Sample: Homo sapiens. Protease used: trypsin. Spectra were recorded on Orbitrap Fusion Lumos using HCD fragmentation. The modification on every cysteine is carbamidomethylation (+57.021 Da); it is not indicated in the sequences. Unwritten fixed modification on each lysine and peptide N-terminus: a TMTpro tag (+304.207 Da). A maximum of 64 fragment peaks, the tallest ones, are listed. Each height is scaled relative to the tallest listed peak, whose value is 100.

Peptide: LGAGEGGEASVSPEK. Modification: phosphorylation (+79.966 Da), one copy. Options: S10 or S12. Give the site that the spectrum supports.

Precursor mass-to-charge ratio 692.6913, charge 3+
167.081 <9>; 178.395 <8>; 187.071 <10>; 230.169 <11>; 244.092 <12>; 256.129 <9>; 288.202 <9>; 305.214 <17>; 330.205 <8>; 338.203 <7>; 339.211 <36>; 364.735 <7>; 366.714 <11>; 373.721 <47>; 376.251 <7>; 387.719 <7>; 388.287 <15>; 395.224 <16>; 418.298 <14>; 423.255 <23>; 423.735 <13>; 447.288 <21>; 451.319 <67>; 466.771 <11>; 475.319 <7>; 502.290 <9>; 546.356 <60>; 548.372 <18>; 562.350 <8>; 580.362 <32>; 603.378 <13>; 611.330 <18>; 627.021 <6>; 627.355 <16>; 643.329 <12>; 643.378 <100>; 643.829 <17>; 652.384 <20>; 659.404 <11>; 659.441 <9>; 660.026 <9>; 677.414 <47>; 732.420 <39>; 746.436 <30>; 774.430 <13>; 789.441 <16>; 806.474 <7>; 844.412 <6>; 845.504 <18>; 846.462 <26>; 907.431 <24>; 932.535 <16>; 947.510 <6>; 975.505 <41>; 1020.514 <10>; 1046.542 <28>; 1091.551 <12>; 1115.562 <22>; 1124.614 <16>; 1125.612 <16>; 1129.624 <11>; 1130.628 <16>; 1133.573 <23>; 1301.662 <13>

The modification is assigned to S12: LGAGEGGEASVS[Phospho]PEK. The modification must be on S12, not on S10, to fit y4 at 844.412 and b10 at 1133.573.

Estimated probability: 0.99
Annotation:
451.319,y1
546.356,b3
373.721,y4-H3PO4²⁺
677.414,y3
975.505,b8
732.420,b5
339.211,y3²⁺
580.362,y2
746.436,y4-H3PO4
1046.542,b9
846.462,b7
423.255,y5-H3PO4²⁺
1133.573,b10
1115.562,b10-H2O
845.504,y5-H3PO4
305.214,cleaved tag
789.441,b6
932.535,y6-H3PO4
418.298,b1
1301.662,b12-H3PO4
603.378,b4
244.092,int(GEG)
659.404,y3-H2O
466.771,y6-H3PO4²⁺
187.071,int(GE)
502.290,y7-H3PO4²⁺
660.026,parent-H3PO4³⁺
330.205,y3-H2O²⁺
562.350,y2-H2O
475.319,b2
844.412,y4
947.510,a8